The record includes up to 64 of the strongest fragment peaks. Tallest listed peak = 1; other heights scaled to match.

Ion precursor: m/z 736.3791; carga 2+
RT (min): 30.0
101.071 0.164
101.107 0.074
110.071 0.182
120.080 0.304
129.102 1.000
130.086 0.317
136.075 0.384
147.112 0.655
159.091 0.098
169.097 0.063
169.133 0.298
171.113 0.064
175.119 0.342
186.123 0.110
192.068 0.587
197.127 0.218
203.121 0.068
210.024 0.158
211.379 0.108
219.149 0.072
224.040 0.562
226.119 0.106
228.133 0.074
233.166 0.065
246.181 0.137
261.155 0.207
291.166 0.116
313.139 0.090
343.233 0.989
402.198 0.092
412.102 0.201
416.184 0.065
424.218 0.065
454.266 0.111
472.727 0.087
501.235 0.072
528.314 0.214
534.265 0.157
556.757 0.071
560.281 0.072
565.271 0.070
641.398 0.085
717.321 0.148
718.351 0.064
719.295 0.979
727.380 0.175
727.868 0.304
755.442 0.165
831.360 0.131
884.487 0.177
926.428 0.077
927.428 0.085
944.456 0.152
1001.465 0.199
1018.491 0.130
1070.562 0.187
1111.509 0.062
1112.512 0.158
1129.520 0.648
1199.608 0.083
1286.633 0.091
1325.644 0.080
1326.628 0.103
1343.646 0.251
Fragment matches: 147.112: y1 +K; 246.181: y2 +V; 343.233: y3 +P; 528.314: y5 +GQ; 641.398: y6 +L; 755.442: y7 +N; 884.487: y8 +E; 1070.562: y9 +W; 1199.608: y10 +E; 1286.633: y11 +S; 1343.646: y12 +G; 186.123: b2 +KG; 402.198: b4 +SE; 717.321: b6 +WE; 831.360: b7 +N; 416.184: b7^2; 944.456: b8 +L; 472.727: b8^2; 1001.465: b9 +G; 501.235: b9^2; 1129.520: b10 +Q; 565.271: b10^2; 1325.644: b12 +PV; 129.102: y1-18; 130.086: y1-17; 454.266: y4-17; 1326.628: y12-17; 169.097: b2-17; 926.428: b8-18; 927.428: b8-17; 1111.509: b10-18; 1112.512: b10-17; 556.757: b10-17^2; 101.107: a1; 727.380: precursor-18^2; 727.868: precursor-17^2; 169.133: internal PV-28; 171.113: internal LG; 197.127: internal PV; 226.119: internal QP; 228.133: internal NL; 101.071: imm(Q); 159.091: imm(W)
Peptide call: KGSEWENLGQPVK, 99%
Modifications: none
Theoretical neutral mass: 1470.7467 Da
Explained intensity: 63%
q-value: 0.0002

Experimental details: For digestion, trypsin was used. The experiment used Q Exactive HF as its mass spectrometer.